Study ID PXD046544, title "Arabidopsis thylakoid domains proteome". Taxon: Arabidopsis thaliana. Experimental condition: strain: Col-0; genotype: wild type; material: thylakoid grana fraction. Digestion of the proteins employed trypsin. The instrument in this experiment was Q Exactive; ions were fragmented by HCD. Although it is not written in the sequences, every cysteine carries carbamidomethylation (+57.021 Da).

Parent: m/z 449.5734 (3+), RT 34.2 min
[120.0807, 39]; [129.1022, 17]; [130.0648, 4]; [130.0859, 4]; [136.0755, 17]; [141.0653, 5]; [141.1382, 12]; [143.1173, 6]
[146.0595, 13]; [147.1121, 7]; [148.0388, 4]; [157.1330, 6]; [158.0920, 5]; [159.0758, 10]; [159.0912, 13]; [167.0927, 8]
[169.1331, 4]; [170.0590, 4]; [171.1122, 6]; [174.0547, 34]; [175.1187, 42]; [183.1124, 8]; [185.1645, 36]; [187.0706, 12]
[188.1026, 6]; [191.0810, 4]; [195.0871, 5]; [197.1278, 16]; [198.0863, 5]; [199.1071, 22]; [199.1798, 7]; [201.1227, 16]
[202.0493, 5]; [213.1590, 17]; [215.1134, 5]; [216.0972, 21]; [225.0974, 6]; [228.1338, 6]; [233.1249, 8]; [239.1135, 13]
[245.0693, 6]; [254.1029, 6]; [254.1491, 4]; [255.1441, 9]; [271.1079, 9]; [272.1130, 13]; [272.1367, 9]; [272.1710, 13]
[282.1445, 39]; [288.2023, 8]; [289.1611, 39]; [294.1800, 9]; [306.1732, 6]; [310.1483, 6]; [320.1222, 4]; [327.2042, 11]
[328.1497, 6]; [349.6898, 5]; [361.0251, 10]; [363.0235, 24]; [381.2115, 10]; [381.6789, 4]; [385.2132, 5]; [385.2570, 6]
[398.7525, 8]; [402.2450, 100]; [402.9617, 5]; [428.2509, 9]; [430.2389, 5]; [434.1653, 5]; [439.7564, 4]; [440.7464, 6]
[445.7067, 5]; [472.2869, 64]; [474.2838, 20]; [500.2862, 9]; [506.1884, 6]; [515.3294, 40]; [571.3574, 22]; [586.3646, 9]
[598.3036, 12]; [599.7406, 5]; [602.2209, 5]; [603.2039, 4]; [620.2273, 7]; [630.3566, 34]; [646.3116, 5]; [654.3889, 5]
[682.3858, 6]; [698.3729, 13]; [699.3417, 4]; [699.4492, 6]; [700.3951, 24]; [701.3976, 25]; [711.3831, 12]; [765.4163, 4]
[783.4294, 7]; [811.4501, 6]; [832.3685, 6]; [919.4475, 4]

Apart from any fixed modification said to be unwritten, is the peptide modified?
Yes (dioxidation on W5).

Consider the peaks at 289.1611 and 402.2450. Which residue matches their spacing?
Peak-to-peak difference 113.0839; matches leucine or isoleucine (L/I), residue mass 113.0841.

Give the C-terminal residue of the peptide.
R, arginine.

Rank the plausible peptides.
VINTW[Dioxidation]ADIINR 90%

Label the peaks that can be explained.
mz,ion
402.25,y3
175.12,y1
515.33,y4
289.16,y2
185.16,a2
630.36,y5
701.40,y6
213.16,b2
159.09,immonium W
327.20,b3
428.25,b4
272.14,y2-NH3
506.19,internal TW[Dioxidation]AD
646.31,b5
158.09,y1-NH3
434.17,internal NTW[Dioxidation]
385.21,y3-NH3
919.45,y7
699.34,b6-H2O

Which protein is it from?
Photosystem II protein D1 (psbA, P83755), residues 313 to 323.